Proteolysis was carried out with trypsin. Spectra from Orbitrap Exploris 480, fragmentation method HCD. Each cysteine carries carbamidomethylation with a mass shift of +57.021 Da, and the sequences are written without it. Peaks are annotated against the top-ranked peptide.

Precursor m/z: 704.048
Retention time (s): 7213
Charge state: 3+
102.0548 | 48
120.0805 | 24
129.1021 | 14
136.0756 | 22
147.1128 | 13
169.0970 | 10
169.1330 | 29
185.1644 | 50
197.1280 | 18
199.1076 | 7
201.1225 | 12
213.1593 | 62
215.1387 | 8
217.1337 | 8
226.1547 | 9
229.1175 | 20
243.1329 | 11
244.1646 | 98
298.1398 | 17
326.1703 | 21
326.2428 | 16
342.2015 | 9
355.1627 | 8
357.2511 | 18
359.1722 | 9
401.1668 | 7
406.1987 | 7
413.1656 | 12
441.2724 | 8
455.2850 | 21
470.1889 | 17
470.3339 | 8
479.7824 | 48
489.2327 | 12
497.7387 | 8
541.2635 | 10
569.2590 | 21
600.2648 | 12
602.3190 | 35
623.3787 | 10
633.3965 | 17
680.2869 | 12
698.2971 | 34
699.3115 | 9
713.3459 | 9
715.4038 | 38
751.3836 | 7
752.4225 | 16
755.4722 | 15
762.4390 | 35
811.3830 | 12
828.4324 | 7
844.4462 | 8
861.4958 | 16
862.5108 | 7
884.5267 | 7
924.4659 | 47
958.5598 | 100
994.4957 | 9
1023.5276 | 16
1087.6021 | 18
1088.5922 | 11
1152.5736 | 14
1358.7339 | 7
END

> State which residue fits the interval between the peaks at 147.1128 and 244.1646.
The gap comes to 97.0518. The residue that fits is proline (P), residue mass 97.0528.

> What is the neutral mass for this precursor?
2109.122 Da, from (m/z − 1.00728) × 3.

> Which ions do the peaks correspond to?
imm. E (102.05), y(1)-H2O (129.10), imm. Y (136.08), y(1) (147.11), internal PA (169.10), internal PV-CO (169.13), a(2) (185.16), internal PV (197.13), internal VE-CO (201.12), b(2) (213.16), internal IE-CO (215.14), y(2)-H2O (226.15), internal VE (229.12), internal IE (243.13), y(2) (244.16), internal EPA (298.14), internal VEP (326.17), b(3) (326.24), y(3) (357.25), internal EDGV (401.17), internal EYL (406.20), internal PAED (413.17), b(4) (455.29), internal PAEDG (470.19), y(4) (470.33), y(8)^2+ (479.78), internal PVEY (489.23), internal PAEDGV (569.26), internal PVEYL (602.32), b(6) (623.38), y(5) (633.40), internal PVEYLI (715.40), b(7) (752.42), y(6) (762.44), y(15)^2+ (828.43), y(7) (861.50), b(9) (924.47), y(8) (958.56), b(10) (1023.53), y(9) (1087.60), b(11) (1152.57), y(12) (1358.73)

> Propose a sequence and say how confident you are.
VIIEPAEDGVEPVEYLIPK (99%)

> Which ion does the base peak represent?
Peak at m/z 958.5598, assigned y(8): the last 8 residues (PVEYLIPK), charge 1+.